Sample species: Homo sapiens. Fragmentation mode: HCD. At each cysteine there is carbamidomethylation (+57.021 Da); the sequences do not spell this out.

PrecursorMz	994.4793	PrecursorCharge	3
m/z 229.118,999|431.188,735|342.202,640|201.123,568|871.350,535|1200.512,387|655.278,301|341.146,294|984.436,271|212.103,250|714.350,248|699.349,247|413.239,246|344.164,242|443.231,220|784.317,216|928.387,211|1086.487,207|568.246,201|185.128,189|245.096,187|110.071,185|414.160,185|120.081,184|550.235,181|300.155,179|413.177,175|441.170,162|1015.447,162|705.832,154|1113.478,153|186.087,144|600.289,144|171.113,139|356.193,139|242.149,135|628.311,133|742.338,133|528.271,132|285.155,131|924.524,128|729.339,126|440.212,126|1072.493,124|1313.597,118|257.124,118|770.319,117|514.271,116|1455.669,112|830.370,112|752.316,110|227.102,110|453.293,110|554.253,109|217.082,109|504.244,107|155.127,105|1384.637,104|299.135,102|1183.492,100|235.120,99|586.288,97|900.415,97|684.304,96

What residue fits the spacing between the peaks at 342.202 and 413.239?
Measured gap 71.037 versus residue mass 71.037: a match to alanine (A).

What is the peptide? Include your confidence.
{"DLIADSNPM[Oxidation]VVANAVAALSEISESHPNSN": "99%"}

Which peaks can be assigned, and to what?
229.118 is b2, 431.188 is y4, 342.202 is b3, 201.123 is a2, 871.350 is y8, 1200.512 is y11, 655.278 is y6, 984.436 is y9, 212.103 is int(NP), 413.239 is b4, 344.164 is int(PM[Oxidation]V), 443.231 is int(PM[Oxidation]VV), 784.317 is y7, 568.246 is y5, 185.128 is int(IA), 245.096 is int(PM[Oxidation]), 110.071 is imm. H, 414.160 is y4-NH3, 550.235 is y5-H2O, 300.155 is int(IAD), 413.177 is y4-H2O, 441.170 is int(SESH), 1113.478 is y10, 186.087 is int(AN), 171.113 is int(VA), 356.193 is int(VANA), 242.149 is int(AVA), 628.311 is int(PM[Oxidation]VVAN), 528.271 is b5, 285.155 is int(VAN), 729.339 is b7, 1072.493 is b10, 1313.597 is y12, 257.124 is int(ANA), 514.271 is int(PM[Oxidation]VVA), 1455.669 is y14, 217.082 is int(SE), 1384.637 is y13, 299.135 is int(SNP), 1183.492 is y11-NH3, 235.120 is int(HP), 684.304 is y13-NH3^2

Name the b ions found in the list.
b2, b3, b4, b5, b7 and b10.

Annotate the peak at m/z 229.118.
m/z 229.118 corresponds to b2, i.e. the first 2 residues (DL), charge 1+.